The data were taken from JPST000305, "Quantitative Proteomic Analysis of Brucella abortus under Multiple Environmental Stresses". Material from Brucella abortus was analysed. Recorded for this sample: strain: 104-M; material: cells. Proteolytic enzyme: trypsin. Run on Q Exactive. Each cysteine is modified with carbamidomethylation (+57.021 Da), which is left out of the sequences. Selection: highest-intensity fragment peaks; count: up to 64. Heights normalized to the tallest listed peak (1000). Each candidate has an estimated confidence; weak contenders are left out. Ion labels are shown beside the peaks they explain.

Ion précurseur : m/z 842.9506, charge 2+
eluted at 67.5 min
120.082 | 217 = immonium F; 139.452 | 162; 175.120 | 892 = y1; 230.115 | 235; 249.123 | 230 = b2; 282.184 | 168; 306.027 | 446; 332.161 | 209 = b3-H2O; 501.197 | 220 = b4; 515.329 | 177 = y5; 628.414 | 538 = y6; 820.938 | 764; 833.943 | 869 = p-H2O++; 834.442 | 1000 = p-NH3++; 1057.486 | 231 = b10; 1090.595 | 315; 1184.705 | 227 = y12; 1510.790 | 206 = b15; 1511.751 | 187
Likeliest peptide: FTTEVAGISELGLIGR and a sodium ion in place of a proton (+21.982 Da), position not fixed by the fragments [40%]
Measured neutral mass: 1683.887 Da